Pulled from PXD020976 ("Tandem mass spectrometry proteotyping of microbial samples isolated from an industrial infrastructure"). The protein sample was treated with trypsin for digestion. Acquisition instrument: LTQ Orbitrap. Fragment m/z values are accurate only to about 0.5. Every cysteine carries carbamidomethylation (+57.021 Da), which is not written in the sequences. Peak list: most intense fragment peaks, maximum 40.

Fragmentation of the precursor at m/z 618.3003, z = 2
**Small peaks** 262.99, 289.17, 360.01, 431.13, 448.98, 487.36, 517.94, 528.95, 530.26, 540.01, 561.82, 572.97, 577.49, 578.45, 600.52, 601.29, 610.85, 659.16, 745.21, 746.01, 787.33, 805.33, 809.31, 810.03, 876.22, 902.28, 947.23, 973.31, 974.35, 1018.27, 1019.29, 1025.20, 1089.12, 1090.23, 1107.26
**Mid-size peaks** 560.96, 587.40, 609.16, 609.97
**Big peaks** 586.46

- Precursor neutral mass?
  Result 1234.586 Da; calc: (m/z − 1.00728) × 2.

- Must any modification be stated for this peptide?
  Yes. To report: oxidation on M2.

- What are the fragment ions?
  [(530.26, "y6"), (659.16, "y7 +E"), (787.33, "y8 +K"), (902.28, "y9 +D"), (973.31, "y10 +A"), (487.36, "y10^2"), (560.96, "y11^2 +M[Oxidation]"), (448.98, "b4"), (1018.27, "b10"), (609.16, "prec-18^2"), (609.97, "prec-17^2"), (974.35, "y10 isotope"), (1019.29, "b10 isotope")]

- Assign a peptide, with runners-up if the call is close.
  1) DM[Oxidation]ADKEVAAAAK (99%)

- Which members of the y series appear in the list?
  y6, y7, y8, y9, y10 and y11.

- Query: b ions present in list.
  b4 and b10.

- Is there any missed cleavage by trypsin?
  Yes, 1; the enzyme did not cut after K5.